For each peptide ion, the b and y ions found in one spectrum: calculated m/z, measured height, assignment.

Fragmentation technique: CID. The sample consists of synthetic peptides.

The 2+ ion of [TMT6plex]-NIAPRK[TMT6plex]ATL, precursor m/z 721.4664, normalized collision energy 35
-----
331.226 (1) <y4²⁺>
344.213 (90) <b1>
391.248 (2) <b5²⁺>
409.276 (2) <y5²⁺>
457.297 (100) <b2>
493.321 (19) <y7²⁺>
528.334 (88) <b3>
549.863 (20) <y8²⁺>
569.877 (38) <b6²⁺>
605.395 (79) <b7²⁺>
625.387 (31) <b4>
655.919 (85) <b8²⁺>
661.445 (44) <y4>
781.488 (21) <b5>
817.546 (8) <y5>
914.598 (86) <y6>
985.636 (88) <y7>
1098.720 (38) <y8>
1138.746 (1) <b6>
1209.783 (1) <b7>
-----

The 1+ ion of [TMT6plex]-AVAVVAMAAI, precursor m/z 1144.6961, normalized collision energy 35
-----
400.276 (4) <b2>
471.313 (8) <b3>
570.381 (19) <b4>
669.450 (28) <b5>
740.487 (46) <b6>
871.527 (52) <b7>
942.564 (96) <b8>
1013.602 (100) <b9>
-----

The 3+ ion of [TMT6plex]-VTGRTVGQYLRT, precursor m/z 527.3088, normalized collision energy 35
-----
322.208 (36) <b4²⁺>
329.239 (9) <b1>
389.251 (9) <y3>
514.806 (55) <b8²⁺>
552.314 (18) <y4>
575.820 (9) <y10²⁺>
596.338 (100) <b9²⁺>
626.344 (55) <y11²⁺>
652.880 (82) <b10²⁺>
680.373 (18) <y5>
737.394 (55) <y6>
836.462 (18) <y7>
937.510 (18) <y8>
-----

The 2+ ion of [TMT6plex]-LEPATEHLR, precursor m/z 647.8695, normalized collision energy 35
-----
288.203 (3) <y2>
343.254 (24) <b1>
425.262 (34) <y3>
472.297 (68) <b2>
504.272 (41) <b7²⁺>
554.305 (3) <y4>
560.814 (15) <b8²⁺>
569.350 (8) <b3>
640.387 (5) <b4>
655.352 (2) <y5>
726.389 (4) <y6>
741.434 (7) <b5>
823.442 (100) <y7>
870.477 (52) <b6>
952.485 (25) <y8>
1007.536 (14) <b7>
1120.620 (16) <b8>
-----

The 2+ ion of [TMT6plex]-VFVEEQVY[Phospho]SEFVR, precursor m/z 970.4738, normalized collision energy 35
-----
329.239 (15) <b1>
421.256 (7) <y3>
476.307 (24) <b2>
490.218 (3) <y7²⁺>
550.298 (2) <y4>
554.247 (1) <y8²⁺>
575.375 (18) <b3>
618.768 (2) <y9²⁺>
637.330 (8) <y5>
683.290 (2) <y10²⁺>
704.418 (34) <b4>
732.824 (4) <y11²⁺>
806.358 (11) <y12²⁺>
833.461 (21) <b5>
880.360 (17) <y6>
961.519 (100) <b6>
979.428 (8) <y7>
1060.588 (19) <b7>
1107.487 (2) <y8>
1236.530 (6) <y9>
1303.617 (4) <b8>
1365.572 (7) <y10>
1390.649 (2) <b9>
1464.641 (10) <y11>
1519.692 (6) <b10>
1611.709 (22) <y12>
1666.760 (7) <b11>
1765.829 (5) <b12>
-----

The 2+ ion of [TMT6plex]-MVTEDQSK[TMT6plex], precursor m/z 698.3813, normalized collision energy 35
-----
361.211 (23) <b1>
376.276 (30) <y1>
418.222 (4) <y5²⁺>
460.279 (34) <b2>
463.308 (14) <y2>
468.745 (2) <y6²⁺>
518.280 (3) <y7²⁺>
561.327 (19) <b3>
591.366 (93) <y3>
706.393 (20) <y4>
805.396 (100) <b5>
835.436 (15) <y5>
933.455 (12) <b6>
936.484 (43) <y6>
1020.487 (29) <b7>
1035.552 (38) <y7>
-----

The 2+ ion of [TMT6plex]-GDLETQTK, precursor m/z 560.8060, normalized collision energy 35
-----
248.160 (46) <y2>
287.192 (8) <b1>
376.219 (31) <y3>
402.219 (46) <b2>
417.714 (15) <y7²⁺>
477.267 (54) <y4>
515.303 (46) <b3>
606.309 (23) <y5>
644.345 (100) <b4>
719.393 (31) <y6>
745.393 (31) <b5>
873.452 (62) <b6>
974.499 (23) <b7>
-----

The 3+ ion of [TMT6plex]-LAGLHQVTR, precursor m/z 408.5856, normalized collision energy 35
-----
175.119 (7) <y1>
252.150 (1) <y4²⁺>
276.167 (10) <y2>
320.680 (65) <y5²⁺>
343.254 (1) <b1>
361.232 (66) <b5²⁺>
375.235 (48) <y3>
377.222 (2) <y6²⁺>
414.291 (2) <b2>
425.261 (37) <b6²⁺>
441.251 (3) <y8²⁺>
471.313 (27) <b3>
474.795 (13) <b7²⁺>
503.294 (99) <y4>
525.319 (6) <b8²⁺>
584.397 (100) <b4>
640.353 (8) <y5>
721.456 (8) <b5>
-----

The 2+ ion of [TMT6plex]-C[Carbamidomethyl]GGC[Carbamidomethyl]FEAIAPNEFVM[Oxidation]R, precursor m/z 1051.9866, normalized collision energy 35
-----
390.201 (8) <b1>
447.222 (3) <b2>
504.244 (20) <b3>
568.291 (6) <y4>
582.298 (14) <y10²⁺>
664.274 (11) <b4>
697.334 (2) <y5>
720.353 (1) <y12²⁺>
811.377 (14) <y6>
828.879 (2) <y14²⁺>
908.429 (39) <y7>
940.385 (57) <b6>
979.467 (39) <y8>
1011.423 (100) <b7>
1092.551 (8) <y9>
1124.507 (94) <b8>
1163.588 (20) <y10>
1195.544 (97) <b9>
1292.630 (7) <y11>
1406.639 (4) <b11>
1439.699 (4) <y12>
1535.682 (16) <b12>
1656.751 (2) <y14>
1682.750 (3) <b13>
1713.772 (5) <y15>
1781.819 (4) <b14>
1928.854 (3) <b15>
-----

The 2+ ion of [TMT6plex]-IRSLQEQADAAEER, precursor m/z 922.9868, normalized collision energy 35
-----
304.162 (15) <y2>
343.254 (2) <b1>
433.204 (1) <y3>
499.355 (3) <b2>
504.241 (2) <y4>
542.819 (1) <b7²⁺>
575.278 (83) <y5>
586.387 (2) <b3>
635.851 (20) <b9²⁺>
671.370 (7) <b10²⁺>
690.305 (3) <y6>
699.471 (2) <b4>
706.888 (6) <b11²⁺>
751.863 (3) <y13²⁺>
761.342 (4) <y7>
771.410 (9) <b12²⁺>
827.530 (5) <b5>
835.931 (11) <b13²⁺>
889.401 (15) <y8>
956.573 (14) <b6>
1018.444 (3) <y9>
1084.631 (4) <b7>
1146.502 (1) <y10>
1155.668 (5) <b8>
1259.586 (3) <y11>
1270.695 (100) <b9>
1341.732 (2) <b10>
1346.618 (8) <y12>
1412.770 (4) <b11>
1541.812 (22) <b12>
1670.855 (13) <b13>
-----

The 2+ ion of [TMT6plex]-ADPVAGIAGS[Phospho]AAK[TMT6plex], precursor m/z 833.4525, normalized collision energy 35
-----
301.207 (7) <b1>
376.276 (30) <y1>
416.234 (100) <b2>
447.313 (9) <y2>
463.749 (2) <y7²⁺>
492.260 (2) <y8²⁺>
513.287 (3) <b3>
518.350 (23) <y3>
527.778 (1) <y9²⁺>
577.313 (3) <y10²⁺>
612.355 (11) <b4>
625.839 (4) <y11²⁺>
683.352 (1) <y12²⁺>
683.393 (18) <b5>
685.348 (4) <y4>
740.414 (93) <b6>
742.370 (15) <y5>
813.407 (9) <y6>
853.498 (16) <b7>
924.535 (11) <b8>
926.491 (2) <y7>
981.557 (8) <b9>
983.512 (9) <y8>
1054.550 (5) <y9>
1153.618 (34) <y10>
1250.671 (44) <y11>
1290.629 (19) <b12>
1365.698 (4) <y12>
-----

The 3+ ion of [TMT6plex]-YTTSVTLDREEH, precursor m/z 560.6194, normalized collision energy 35
-----
285.119 (6) <y2>
343.149 (5) <y5²⁺>
393.234 (1) <b1>
399.691 (2) <y6²⁺>
414.162 (5) <y3>
450.215 (8) <y7²⁺>
494.281 (4) <b2>
499.749 (3) <y8²⁺>
543.265 (7) <y9²⁺>
570.263 (2) <y4>
595.329 (2) <b3>
633.848 (4) <b9²⁺>
644.312 (2) <y11²⁺>
682.361 (11) <b4>
685.290 (10) <y5>
698.370 (36) <b10²⁺>
762.891 (100) <b11²⁺>
781.429 (5) <b5>
798.374 (6) <y6>
882.477 (3) <b6>
899.422 (8) <y7>
1110.588 (3) <b8>
-----

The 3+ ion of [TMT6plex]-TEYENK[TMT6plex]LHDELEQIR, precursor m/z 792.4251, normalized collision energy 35
-----
273.156 (6) <y4²⁺>
331.218 (12) <b1>
394.219 (6) <y6²⁺>
416.262 (32) <y3>
451.733 (3) <y7²⁺>
460.260 (24) <b2>
520.262 (3) <y8²⁺>
545.304 (15) <y4>
576.804 (6) <y9²⁺>
612.337 (91) <b6²⁺>
623.324 (12) <b3>
658.388 (68) <y5>
668.879 (79) <b7²⁺>
737.409 (71) <b8²⁺>
752.366 (76) <b4>
755.433 (35) <y10²⁺>
787.431 (3) <y6>
794.922 (47) <b9²⁺>
812.454 (56) <y11²⁺>
859.443 (74) <b10²⁺>
866.409 (18) <b5>
876.976 (18) <y12²⁺>
902.458 (65) <y7>
915.986 (24) <b11²⁺>
958.507 (62) <y13²⁺>
980.507 (100) <b12²⁺>
1023.029 (41) <y14²⁺>
1039.517 (53) <y8>
1044.536 (59) <b13²⁺>
1101.078 (94) <b14²⁺>
1152.601 (26) <y9>
1223.667 (3) <b6>
1336.751 (9) <b7>
-----